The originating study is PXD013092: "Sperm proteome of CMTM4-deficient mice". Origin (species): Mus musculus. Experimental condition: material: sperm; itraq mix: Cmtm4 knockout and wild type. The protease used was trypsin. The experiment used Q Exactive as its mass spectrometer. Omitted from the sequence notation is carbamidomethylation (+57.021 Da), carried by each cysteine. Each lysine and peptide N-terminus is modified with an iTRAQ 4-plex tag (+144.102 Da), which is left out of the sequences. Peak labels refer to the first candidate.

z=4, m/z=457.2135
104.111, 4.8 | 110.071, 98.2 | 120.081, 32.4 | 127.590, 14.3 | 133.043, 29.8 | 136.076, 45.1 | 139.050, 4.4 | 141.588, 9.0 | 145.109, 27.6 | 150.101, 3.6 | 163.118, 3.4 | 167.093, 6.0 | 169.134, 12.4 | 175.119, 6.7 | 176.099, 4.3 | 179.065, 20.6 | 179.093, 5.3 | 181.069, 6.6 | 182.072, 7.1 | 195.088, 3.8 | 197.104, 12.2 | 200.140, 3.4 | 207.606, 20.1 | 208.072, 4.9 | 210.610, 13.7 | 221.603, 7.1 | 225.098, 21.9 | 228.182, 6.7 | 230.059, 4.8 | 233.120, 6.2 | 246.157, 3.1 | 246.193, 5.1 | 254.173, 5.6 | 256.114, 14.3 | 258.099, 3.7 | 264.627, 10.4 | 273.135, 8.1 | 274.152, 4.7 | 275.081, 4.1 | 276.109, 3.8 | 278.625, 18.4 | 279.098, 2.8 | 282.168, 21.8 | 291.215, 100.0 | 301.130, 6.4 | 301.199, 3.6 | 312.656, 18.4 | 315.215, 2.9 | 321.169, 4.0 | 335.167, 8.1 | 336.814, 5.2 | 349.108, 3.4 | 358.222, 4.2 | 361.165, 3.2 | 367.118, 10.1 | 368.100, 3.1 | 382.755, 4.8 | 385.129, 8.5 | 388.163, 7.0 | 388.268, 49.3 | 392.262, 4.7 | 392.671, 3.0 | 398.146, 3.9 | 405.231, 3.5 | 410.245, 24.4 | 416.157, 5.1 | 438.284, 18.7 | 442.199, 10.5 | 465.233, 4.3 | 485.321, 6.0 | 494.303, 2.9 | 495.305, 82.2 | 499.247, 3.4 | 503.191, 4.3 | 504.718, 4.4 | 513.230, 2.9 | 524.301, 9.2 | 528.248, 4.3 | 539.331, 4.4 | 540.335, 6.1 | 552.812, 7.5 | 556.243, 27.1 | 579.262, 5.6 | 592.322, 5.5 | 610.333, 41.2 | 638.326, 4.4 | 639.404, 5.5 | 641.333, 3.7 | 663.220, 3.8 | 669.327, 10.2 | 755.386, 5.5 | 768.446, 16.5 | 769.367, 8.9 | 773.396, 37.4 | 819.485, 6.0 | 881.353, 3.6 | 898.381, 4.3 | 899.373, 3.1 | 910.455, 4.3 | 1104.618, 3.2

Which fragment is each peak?
110.071 -> imm H | 120.081 -> imm F | 133.043 -> imm C(cam) | 136.076 -> imm Y | 141.588 -> b1(2+) | 145.109 -> cleaved tag | 197.104 -> internal SH-CO | 221.603 -> b2(2+) | 225.098 -> internal SH | 254.173 -> a1 | 273.135 -> internal HY-CO | 275.081 -> internal CN | 278.625 -> b3(2+) | 279.098 -> internal YD | 282.168 -> b1 | 291.215 -> y1 | 301.130 -> internal HY | 335.167 -> b4(2+) | 367.118 -> internal CSH-H2O | 385.129 -> internal CSH | 388.163 -> internal CNL | 416.157 -> internal HYD | 438.284 -> y2 | 442.199 -> b2 | 495.305 -> y3 | 499.247 -> y7(2+) | 503.191 -> internal SHYD | 528.248 -> a3 | 556.243 -> b3 | 579.262 -> y8(2+) | 592.322 -> y4-H2O | 610.333 -> y4 | 641.333 -> a4 | 669.327 -> b4 | 755.386 -> y5-H2O | 773.396 -> y5 | 898.381 -> b6-H2O | 910.455 -> y6

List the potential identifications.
{"HCNLCSHYDGFK": "near certain"}